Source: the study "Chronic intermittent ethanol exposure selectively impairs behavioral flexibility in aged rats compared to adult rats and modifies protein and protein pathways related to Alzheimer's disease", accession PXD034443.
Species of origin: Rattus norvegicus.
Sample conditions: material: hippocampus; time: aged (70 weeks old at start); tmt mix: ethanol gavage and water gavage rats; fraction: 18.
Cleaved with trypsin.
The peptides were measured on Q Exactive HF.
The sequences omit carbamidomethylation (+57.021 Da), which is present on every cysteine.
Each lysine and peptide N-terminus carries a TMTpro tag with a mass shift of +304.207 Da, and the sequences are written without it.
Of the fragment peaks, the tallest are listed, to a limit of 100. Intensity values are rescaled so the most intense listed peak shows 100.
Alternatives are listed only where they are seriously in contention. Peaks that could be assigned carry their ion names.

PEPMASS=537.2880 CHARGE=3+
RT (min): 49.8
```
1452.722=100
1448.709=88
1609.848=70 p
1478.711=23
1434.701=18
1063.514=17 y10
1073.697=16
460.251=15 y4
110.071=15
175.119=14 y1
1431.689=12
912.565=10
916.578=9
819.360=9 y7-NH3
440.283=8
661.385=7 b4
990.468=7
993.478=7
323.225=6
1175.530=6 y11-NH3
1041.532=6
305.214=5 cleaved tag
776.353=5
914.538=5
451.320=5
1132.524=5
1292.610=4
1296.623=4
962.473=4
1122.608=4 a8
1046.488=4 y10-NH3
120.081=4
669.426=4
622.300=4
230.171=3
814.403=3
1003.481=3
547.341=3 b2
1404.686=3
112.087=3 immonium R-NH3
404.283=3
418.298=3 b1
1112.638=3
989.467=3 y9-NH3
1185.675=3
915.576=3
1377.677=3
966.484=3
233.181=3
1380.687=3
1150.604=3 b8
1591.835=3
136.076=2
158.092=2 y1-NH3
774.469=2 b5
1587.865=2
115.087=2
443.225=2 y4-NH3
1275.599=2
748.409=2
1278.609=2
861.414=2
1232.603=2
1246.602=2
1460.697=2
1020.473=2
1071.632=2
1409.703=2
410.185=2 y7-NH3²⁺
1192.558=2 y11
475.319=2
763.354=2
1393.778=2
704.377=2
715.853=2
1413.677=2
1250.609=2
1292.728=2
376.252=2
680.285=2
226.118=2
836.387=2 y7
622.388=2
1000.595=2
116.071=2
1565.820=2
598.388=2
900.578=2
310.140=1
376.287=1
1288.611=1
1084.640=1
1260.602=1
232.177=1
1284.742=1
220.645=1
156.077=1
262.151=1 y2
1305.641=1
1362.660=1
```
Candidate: LEGGLPQEPTSR, carrying a sodium ion in place of a proton (+21.982 Da) at an undetermined site, toss-up, 40%